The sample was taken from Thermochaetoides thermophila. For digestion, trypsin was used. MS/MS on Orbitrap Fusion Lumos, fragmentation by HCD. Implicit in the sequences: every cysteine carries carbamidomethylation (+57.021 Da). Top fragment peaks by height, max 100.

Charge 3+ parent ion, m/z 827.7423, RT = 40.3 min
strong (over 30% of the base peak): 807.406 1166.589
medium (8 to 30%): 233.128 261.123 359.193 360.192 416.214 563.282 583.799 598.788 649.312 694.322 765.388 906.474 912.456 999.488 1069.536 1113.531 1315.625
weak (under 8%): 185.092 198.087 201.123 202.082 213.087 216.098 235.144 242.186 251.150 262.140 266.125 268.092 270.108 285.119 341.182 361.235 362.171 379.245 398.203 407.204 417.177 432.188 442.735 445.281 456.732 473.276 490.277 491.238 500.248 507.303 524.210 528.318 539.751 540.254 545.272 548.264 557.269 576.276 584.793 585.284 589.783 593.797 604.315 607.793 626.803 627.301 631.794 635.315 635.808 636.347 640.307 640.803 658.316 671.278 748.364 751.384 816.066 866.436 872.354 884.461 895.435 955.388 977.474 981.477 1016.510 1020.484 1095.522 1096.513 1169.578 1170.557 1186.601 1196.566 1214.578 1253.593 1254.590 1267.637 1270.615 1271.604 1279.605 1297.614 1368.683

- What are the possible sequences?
  KLHQEEFSNTTPYVIMFGPDK
Confidence: near certain

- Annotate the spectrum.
  internal PD-CO 185.092, internal NT-H2O 198.087, internal SN 202.082, internal PD 213.087, internal NT 216.098, internal PY-CO 233.128, b2 242.186, internal LH 251.150, internal PY 261.123, y2 262.140, internal HQ 266.125, internal GPD 270.108, y3-H2O 341.182, y3 359.193, internal PYV 360.192, b3-H2O 361.235, internal TPY 362.171, b3 379.245, y4-H2O 398.203, y4 416.214, internal FGPD 417.177, b7^2 456.732, internal PYVI 473.276, b4-NH3 490.277, b8-H2O^2 491.238, b8^2 500.248, b4 507.303, internal HQEE 524.210, y5-H2O 545.272, b9-H2O^2 548.264, b9^2 557.269, y5 563.282, y10^2 583.799, b10-H2O^2 598.788, internal PYVIM 604.315, b10^2 607.793, b5 636.347, b11-H2O^2 649.312, b11^2 658.316, y6 694.322, b6-NH3 748.364, internal PYVIMF 751.384, b6 765.388, y7 807.406, a7 884.461, b7-NH3 895.435, y8 906.474, b7 912.456, b8-H2O 981.477, b8 999.488, y9 1069.536, b9-H2O 1095.522, b9-NH3 1096.513, b9 1113.531, y10 1166.589, b10-H2O 1196.566, b10 1214.578, y11 1267.637, b11-H2O 1297.614, b11 1315.625, y12 1368.683

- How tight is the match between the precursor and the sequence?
  Referenced to the computed m/z of 827.7421, the error is +0.2 ppm.

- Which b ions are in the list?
  b2, b3, b4, b5, b6, b7, b8, b9, b10 and b11.

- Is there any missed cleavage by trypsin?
  Number missed: 1, directly after K1.